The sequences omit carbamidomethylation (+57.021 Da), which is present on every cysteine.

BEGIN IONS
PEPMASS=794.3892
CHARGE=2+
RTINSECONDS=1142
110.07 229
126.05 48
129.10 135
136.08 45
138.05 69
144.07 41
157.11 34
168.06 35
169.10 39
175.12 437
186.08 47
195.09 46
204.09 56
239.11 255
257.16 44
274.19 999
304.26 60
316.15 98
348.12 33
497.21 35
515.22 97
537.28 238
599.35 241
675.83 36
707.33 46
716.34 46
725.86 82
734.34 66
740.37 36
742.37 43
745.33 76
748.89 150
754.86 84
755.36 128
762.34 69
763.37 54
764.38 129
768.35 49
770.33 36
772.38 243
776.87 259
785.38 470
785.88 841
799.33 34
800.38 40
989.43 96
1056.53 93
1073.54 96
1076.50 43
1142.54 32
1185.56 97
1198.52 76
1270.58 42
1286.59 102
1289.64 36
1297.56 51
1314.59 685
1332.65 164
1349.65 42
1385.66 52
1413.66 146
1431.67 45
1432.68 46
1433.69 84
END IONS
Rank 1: HTFEGCTRPVEVR, probability 0.99
Modifications: only the fixed ones
Formula: C67H106N22O21S
Precursor mass error: +0.9 ppm
Share of listed intensity explained: 67%
Cleavages seen: 7 of 12
Stretches of unproven order: F3-E4, G5-R8, P9-V10
Matched peaks:
110.07 → imm H
157.11 → y_1-H2O
175.12 → y_1
239.11 → b_2
257.16 → y_2-NH3
274.19 → y_2
497.21 → b_4-H2O
515.22 → b_4
537.28 → y_9(2+)
599.35 → y_5
707.33 → b_12(2+)
725.86 → y_12(2+)
785.38 → p-H2O(2+)
785.88 → p-NH3(2+)
989.43 → b_8
1056.53 → y_9-NH3
1185.56 → b_10
1286.59 → a_11
1297.56 → b_11-NH3
1314.59 → b_11
1332.65 → y_11-NH3
1349.65 → y_11
1385.66 → a_12
1413.66 → b_12
1433.69 → y_12-NH3

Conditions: Sample from Toxoplasma gondii GT1. Conditions of this sample: material: tachyzoites. Proteolysis was carried out with trypsin. What were the spectra measured on? Q Exactive.